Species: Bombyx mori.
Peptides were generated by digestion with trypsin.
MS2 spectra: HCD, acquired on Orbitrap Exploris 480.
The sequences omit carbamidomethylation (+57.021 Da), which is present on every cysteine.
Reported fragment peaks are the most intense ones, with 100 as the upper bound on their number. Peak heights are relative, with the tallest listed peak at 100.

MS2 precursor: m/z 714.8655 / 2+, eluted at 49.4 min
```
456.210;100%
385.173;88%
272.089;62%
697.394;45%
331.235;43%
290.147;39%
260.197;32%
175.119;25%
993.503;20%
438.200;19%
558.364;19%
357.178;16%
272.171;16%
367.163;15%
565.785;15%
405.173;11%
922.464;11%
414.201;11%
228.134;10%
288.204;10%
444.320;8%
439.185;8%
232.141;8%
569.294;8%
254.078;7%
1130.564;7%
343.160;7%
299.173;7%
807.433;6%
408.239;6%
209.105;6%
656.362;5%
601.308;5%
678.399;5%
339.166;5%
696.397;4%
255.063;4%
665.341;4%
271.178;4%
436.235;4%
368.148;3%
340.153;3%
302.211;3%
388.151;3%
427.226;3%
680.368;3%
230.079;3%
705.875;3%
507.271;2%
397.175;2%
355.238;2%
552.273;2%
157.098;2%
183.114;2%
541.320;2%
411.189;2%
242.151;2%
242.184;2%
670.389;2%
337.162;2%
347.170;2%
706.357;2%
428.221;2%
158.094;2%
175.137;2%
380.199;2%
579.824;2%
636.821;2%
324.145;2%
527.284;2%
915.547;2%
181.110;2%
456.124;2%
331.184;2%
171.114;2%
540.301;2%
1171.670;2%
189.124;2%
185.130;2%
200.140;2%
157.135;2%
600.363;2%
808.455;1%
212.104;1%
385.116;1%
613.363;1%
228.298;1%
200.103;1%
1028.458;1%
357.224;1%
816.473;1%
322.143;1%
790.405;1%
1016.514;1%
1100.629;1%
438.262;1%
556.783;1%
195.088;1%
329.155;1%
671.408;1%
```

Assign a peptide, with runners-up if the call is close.
VGAAHADEGGYILR
Confidence: 99%

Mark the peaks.
b2 = 157.098, y1-NH3 = 158.094, y1 = 175.119, a3 = 200.140, b3 = 228.134, y2-NH3 = 271.178, y2 = 288.204, b4 = 299.173, b8-H2O^2 = 367.163, a5 = 408.239, b5 = 436.235, b6 = 507.271, y10-H2O^2 = 556.783, y10^2 = 565.785, y11^2 = 601.308, y12^2 = 636.821, y13^2 = 665.341, y6 = 678.399, precursor-NH3^2 = 706.357, y7-NH3 = 790.405, y7 = 807.433, y8 = 922.464, y9 = 993.503, b11 = 1028.458, y10 = 1130.564

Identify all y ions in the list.
y1, y2, y6, y7, y8, y9, y10, y11, y12 and y13.